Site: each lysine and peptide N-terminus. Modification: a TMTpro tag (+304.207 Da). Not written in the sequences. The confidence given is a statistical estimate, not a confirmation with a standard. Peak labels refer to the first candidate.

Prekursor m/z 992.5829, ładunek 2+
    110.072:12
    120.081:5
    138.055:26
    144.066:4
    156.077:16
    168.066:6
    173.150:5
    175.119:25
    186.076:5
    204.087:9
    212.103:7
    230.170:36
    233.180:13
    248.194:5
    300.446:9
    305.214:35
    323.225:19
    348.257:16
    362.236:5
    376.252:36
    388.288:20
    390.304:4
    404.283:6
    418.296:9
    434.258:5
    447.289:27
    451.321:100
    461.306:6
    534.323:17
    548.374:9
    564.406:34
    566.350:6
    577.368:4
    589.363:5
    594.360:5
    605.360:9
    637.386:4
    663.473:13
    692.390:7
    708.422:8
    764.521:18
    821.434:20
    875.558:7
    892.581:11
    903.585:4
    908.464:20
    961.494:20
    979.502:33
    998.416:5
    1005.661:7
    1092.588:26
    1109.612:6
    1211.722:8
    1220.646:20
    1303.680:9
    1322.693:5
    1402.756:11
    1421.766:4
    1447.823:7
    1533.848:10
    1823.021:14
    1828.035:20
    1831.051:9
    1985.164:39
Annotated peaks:
* 451.32 = y1 +K
* 564.41 = y2 +I
* 663.47 = y3 +V
* 764.52 = y4 +T
* 892.58 = y5 +Q
* 1005.66 = y6 +L
* 376.25 = b1 +A
* 447.29 = b2 +A
* 534.32 = b3 +S
* 605.36 = b4 +A
* 692.39 = b5 +S
* 821.43 = b6 +E
* 908.46 = b7 +S
* 979.50 = b8 +A
* 1092.59 = b9 +L
* 1220.65 = b10 +Q
* 1533.85 = b13 +TVI
* 875.56 = y5-NH3
* 961.49 = b8-H2O
* 1303.68 = b11-H2O
* 1402.76 = b12-H2O
* 348.26 = a1
* 577.37 = a4
* 305.21 = cleaved tag
Candidates, best first:
* AASASESALQTVIK - 0.99
Calculated mass: 1983.1498 Da
Mass error: +0.8 ppm
Intensity explained: 55%
From protein: Laminin subunit alpha-3 (LAMA3, Q16787)
Neutral mass: 1983.151 Da

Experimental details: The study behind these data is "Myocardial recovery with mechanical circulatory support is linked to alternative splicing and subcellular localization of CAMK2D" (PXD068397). The biological material was derived from Homo sapiens. Digestion was done with trypsin. Measured on Q Exactive HF-X. Peaks come from MaxQuant's processed lists, in which most multiply charged fragments are given as 1+.